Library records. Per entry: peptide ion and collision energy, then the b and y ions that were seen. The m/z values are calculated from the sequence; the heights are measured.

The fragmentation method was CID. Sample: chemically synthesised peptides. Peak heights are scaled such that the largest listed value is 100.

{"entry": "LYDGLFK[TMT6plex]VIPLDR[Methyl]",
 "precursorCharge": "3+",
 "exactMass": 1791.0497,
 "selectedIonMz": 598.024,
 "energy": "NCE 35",
 "peakList": [[189.1346, 1, "y1"], [277.1547, 2, "b2"], [392.1816, 3, "b3"], [417.2456, 1, "y3"], [449.2031, 2, "b4"], [514.2984, 94, "y4"], [533.8104, 28, "b7 2+"], [542.3580, 9, "y7 2+"], [562.2871, 6, "b5"], [583.3445, 75, "b8 2+"], [615.8922, 20, "y8 2+"], [627.3824, 33, "y5"], [639.8866, 100, "b9 2+"], [672.4343, 1, "y9 2+"], [700.9450, 2, "y10 2+"], [709.3555, 3, "b6"], [726.4509, 14, "y6"], [758.4584, 21, "y11 2+"]]}

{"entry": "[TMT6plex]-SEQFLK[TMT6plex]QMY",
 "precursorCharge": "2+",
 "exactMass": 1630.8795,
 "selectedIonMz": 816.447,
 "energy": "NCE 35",
 "peakList": [[313.1216, 1, "y2"], [317.2022, 8, "b1"], [446.2448, 20, "b2"], [574.3034, 22, "b3"], [596.3605, 65, "b6 2+"], [660.3898, 100, "b7 2+"], [721.3718, 25, "b4"], [725.9100, 73, "b8 2+"], [798.4381, 28, "y4"], [834.4559, 19, "b5"], [911.5222, 20, "y5"], [1058.5906, 21, "y6"], [1186.6492, 20, "y7"], [1191.7137, 7, "b6"], [1315.6918, 8, "y8"], [1319.7723, 1, "b7"]]}

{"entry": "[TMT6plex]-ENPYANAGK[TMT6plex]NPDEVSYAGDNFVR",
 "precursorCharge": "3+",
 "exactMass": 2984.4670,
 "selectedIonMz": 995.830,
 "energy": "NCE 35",
 "peakList": [[359.2128, 10, "b1"], [473.2557, 21, "b2"], [535.2987, 54, "y4"], [564.2776, 1, "y10 2+"], [570.3085, 2, "b3"], [650.3256, 2, "y5"], [686.3124, 1, "y12 2+"], [702.3878, 20, "b9 2+"], [707.3471, 9, "y6"], [733.3718, 12, "b4"], [734.8388, 2, "y13 2+"], [759.4092, 60, "b10 2+"], [778.3842, 9, "y7"], [804.4089, 13, "b5"], [807.9357, 10, "b11 2+"], [865.4491, 73, "b12 2+"], [918.4518, 14, "b6"], [929.9704, 28, "b13 2+"], [941.4476, 20, "y8"], [970.4892, 8, "y15 2+"], [979.5046, 14, "b14 2+"], [998.9999, 2, "y16 2+"], [1023.0206, 11, "b15 2+"], [1028.4796, 19, "y9"], [1034.5184, 9, "y17 2+"], [1046.5105, 4, "b8"], [1091.5399, 8, "y18 2+"], [1104.5522, 11, "b16 2+"], [1127.5480, 32, "y10"], [1140.0708, 13, "b17 2+"], [1168.5815, 6, "b18 2+"], [1208.5902, 6, "y20 2+"], [1226.0951, 100, "b19 2+"], [1256.5906, 82, "y11"], [1257.1166, 66, "y21 2+"], [1283.1166, 8, "b20 2+"], [1314.1381, 19, "y22 2+"], [1356.6508, 11, "b21 2+"], [1371.6176, 7, "y12"], [1403.7683, 2, "b9"], [1406.1849, 24, "b22 2+"], [1468.6703, 30, "y13"], [1517.8113, 4, "b10"], [1582.7133, 9, "y14"]]}

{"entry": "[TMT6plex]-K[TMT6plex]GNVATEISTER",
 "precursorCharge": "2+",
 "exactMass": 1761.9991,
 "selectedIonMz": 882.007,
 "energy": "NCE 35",
 "peakList": [[304.1616, 4, "y2"], [405.2092, 8, "y3"], [492.2412, 14, "y4"], [515.3265, 10, "b6 2+"], [560.2856, 6, "y10 2+"], [579.8478, 77, "b7 2+"], [587.4281, 51, "b1"], [588.7964, 17, "y11 2+"], [605.3253, 97, "y5"], [636.3898, 35, "b8 2+"], [644.4496, 13, "b2"], [679.9058, 17, "b9 2+"], [730.4297, 8, "b10 2+"], [734.3679, 15, "y6"], [758.4925, 32, "b3"], [794.9510, 44, "b11 2+"], [835.4156, 27, "y7"], [857.5609, 42, "b4"], [906.4527, 29, "y8"], [928.5980, 38, "b5"], [1005.5211, 18, "y9"], [1029.6458, 22, "b6"], [1119.5641, 10, "y10"], [1158.6884, 100, "b7"], [1176.5854, 95, "y11"], [1271.7723, 29, "b8"], [1358.8044, 12, "b9"], [1459.8521, 9, "b10"], [1588.8947, 77, "b11"]]}

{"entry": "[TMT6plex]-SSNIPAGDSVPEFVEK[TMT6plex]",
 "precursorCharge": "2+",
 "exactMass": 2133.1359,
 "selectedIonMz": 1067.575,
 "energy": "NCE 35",
 "peakList": [[317.2022, 2, "b1"], [376.2757, 11, "y1"], [404.2343, 4, "b2"], [505.3183, 9, "y2"], [518.2772, 46, "b3"], [604.3867, 13, "y3"], [631.3613, 58, "b4"], [728.4140, 3, "b5"], [751.4551, 15, "y4"], [752.3983, 6, "y12 2+"], [799.4511, 7, "b6"], [856.4726, 3, "b7"], [880.4977, 2, "y5"], [971.4995, 60, "b8"], [977.5505, 100, "y6"], [1058.5316, 4, "b9"], [1076.6189, 4, "y7"], [1157.6000, 40, "b10"], [1163.6510, 62, "y8"], [1278.6779, 5, "y9"], [1335.6993, 11, "y10"], [1383.6953, 7, "b12"], [1406.7365, 5, "y11"], [1503.7892, 93, "y12"], [1530.7638, 4, "b13"], [1616.8733, 4, "y13"], [1629.8322, 4, "b14"], [1730.9163, 2, "y14"], [1758.8748, 6, "b15"], [1817.9482, 2, "y15"]]}

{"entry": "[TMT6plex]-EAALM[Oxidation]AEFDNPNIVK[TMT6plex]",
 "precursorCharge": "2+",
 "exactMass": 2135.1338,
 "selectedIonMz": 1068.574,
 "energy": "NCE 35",
 "peakList": [[359.2128, 9, "b1"], [376.2757, 26, "y1"], [430.2499, 12, "b2"], [475.3441, 20, "y2"], [501.2870, 23, "b3"], [588.4282, 7, "y3"], [614.3711, 28, "b4"], [702.4711, 6, "y4"], [761.4065, 19, "b5"], [799.5239, 54, "y5"], [832.4436, 12, "b6"], [853.9529, 2, "y13 2+"], [913.5668, 100, "y6"], [961.4862, 22, "b7"], [1028.5938, 37, "y7"], [1108.5546, 9, "b8"], [1175.6622, 29, "y8"], [1223.5815, 52, "b9"], [1304.7048, 17, "y9"], [1337.6245, 24, "b10"], [1375.7419, 23, "y10"], [1434.6772, 1, "b11"], [1522.7773, 7, "y11"], [1548.7202, 4, "b12"], [1635.8613, 5, "y12"], [1661.8042, 8, "b13"], [1706.8984, 3, "y13"], [1760.8727, 10, "b14"], [1777.9355, 4, "y14"]]}

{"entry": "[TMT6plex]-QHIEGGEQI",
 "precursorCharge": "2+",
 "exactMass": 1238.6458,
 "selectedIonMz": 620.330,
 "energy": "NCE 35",
 "peakList": [[260.1605, 2, "y2"], [358.2288, 2, "b1"], [369.2108, 1, "b4 2+"], [397.7216, 1, "b5 2+"], [426.2323, 2, "b6 2+"], [490.7536, 17, "b7 2+"], [495.2877, 5, "b2"], [503.2460, 3, "y5"], [554.7828, 100, "b8 2+"], [608.3718, 9, "b3"], [632.2886, 2, "y6"], [737.4144, 12, "b4"], [745.3727, 2, "y7"], [794.4358, 3, "b5"], [851.4573, 3, "b6"], [980.4999, 14, "b7"]]}

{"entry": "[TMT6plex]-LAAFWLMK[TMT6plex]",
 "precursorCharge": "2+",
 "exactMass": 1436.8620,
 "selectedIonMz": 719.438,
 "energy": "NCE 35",
 "peakList": [[343.2543, 84, "b1"], [376.2757, 67, "y1"], [414.2914, 76, "b2"], [485.3285, 94, "b3"], [507.3162, 89, "y2"], [620.4003, 78, "y3"], [632.3969, 96, "b4"], [806.4796, 100, "y4"], [818.4763, 54, "b5"], [931.5603, 62, "b6"], [953.5480, 75, "y5"], [1024.5851, 63, "y6"], [1062.6008, 31, "b7"], [1095.6222, 78, "y7"]]}

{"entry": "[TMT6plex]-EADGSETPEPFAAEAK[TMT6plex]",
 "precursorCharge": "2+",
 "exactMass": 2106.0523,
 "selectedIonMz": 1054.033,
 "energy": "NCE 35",
 "peakList": [[359.2128, 9, "b1"], [376.2757, 11, "y1"], [430.2499, 7, "b2"], [447.3128, 23, "y2"], [545.2769, 89, "b3"], [546.3004, 9, "y8 2+"], [576.3555, 13, "y3"], [602.2983, 6, "b4"], [645.3506, 2, "y10 2+"], [647.3926, 17, "y4"], [689.3303, 13, "b5"], [718.4297, 14, "y5"], [818.3729, 48, "b6"], [865.4981, 4, "y6"], [874.9307, 16, "y15 2+"], [919.4206, 61, "b7"], [962.5508, 91, "y7"], [1016.4734, 2, "b8"], [1091.5934, 5, "y8"], [1145.5160, 56, "b9"], [1188.6462, 100, "y9"], [1289.6938, 40, "y10"], [1389.6372, 13, "b11"], [1418.7365, 9, "y11"], [1460.6743, 13, "b12"], [1505.7686, 5, "y12"], [1531.7114, 10, "b13"], [1562.7899, 85, "y13"], [1660.7540, 19, "b14"], [1677.8169, 6, "y14"], [1731.7911, 10, "b15"], [1748.8540, 8, "y15"]]}